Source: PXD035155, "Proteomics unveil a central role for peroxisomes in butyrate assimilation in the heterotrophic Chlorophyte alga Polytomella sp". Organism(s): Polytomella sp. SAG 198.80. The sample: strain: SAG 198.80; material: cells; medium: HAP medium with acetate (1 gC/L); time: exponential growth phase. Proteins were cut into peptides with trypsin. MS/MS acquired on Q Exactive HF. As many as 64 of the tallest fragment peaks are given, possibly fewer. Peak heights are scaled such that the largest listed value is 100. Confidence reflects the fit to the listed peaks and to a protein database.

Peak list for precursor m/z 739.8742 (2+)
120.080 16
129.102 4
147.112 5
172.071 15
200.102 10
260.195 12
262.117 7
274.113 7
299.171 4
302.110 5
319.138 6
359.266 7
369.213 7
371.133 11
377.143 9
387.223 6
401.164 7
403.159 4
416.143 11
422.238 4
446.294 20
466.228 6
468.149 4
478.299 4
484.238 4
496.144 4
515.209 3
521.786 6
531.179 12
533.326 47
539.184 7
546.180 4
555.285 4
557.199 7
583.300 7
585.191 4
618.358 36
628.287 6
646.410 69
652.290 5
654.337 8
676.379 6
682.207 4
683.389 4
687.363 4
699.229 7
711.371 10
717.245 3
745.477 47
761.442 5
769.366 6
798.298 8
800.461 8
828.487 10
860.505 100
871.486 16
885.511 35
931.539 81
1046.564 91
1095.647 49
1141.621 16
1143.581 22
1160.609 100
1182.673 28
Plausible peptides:
1. GNFNDADVLSSVLK [confident]
PTMs: none
Chemical formula: C64H103N17O23
Calculated mass: 1477.7413 Da
Precursor error: -5.0 ppm
Matched intensity: 65%
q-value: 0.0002
Source protein: Dienelactone hydrolase domain-containing protein (PPAR00522_LOCUS7713, A0A7S0UT84)
Location: 220-233
Observed mass: 1477.734 Da
Residues the ladder does not order: G1-N2
Fragment matches: 147.112 (y1); 260.195 (y2); 359.266 (y3); 446.294 (y4); 533.326 (y5); 646.410 (y6); 745.477 (y7); 860.505 (y8); 931.539 (y9); 1046.564 (y10); 1160.609 (y11); 654.337 (y12++); 172.071 (b2); 319.138 (b3); 129.102 (y1-H2O); 422.238 (y8-NH3++); 1143.581 (y11-NH3); 302.110 (b3-NH3); 531.179 (b5-NH3); 717.245 (b7-NH3); 262.117 (int NF); 377.143 (int FND); 387.223 (int VLSS); 401.164 (int DADV); 120.080 (Imm-F)